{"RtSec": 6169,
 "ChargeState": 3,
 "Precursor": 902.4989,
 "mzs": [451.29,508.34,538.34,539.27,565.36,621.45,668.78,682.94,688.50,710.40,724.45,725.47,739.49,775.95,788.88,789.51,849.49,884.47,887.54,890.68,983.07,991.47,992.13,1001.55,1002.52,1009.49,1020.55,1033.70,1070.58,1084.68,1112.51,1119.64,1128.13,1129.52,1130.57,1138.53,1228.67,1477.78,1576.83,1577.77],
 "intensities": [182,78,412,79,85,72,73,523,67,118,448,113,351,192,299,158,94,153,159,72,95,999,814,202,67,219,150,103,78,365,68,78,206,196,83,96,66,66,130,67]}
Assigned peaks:
451.29 y1
538.34 y2
724.45 y3
887.54 y4
1001.55 y5
1129.52 y6
565.36 y6++
1228.67 y7
1020.55 b7
682.94 b10++
1477.78 b11
739.49 b11++
1576.83 b12
788.88 b12++
991.47 b15++
1084.68 b16++
1128.13 b17++
1112.51 y6-NH3
539.27 y2 iso1
725.47 y3 iso1
1130.57 y6 iso1
1577.77 b12 iso1
Interpretation: [TMTpro]-VLLDAGFTNELVQNYWSK[TMTpro]
How sure: 90%
Modified residues: a TMTpro tag on the N-terminus and a TMTpro tag on K18
Precursor mass error: +1.0 ppm
Protein's organism: Homo sapiens
Precursor neutral mass: 2704.475 Da
Order not shown by the fragments: V1-F7, T8-E10

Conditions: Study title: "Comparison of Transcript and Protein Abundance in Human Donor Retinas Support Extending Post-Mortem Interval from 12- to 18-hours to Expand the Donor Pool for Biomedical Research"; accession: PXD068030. Origin (species): Homo sapiens. Sample conditions: material: retina (macular punch inferior to fovea); mixed in multiplex: post-mortem interval 12 h and 18 h, 7 donors; fraction: high pH fraction 34% acetonitrile. Digest: trypsin. Instrument = Orbitrap Eclipse; fragmentation = CID. The fragment scans are low resolution (about ±0.5 m/z).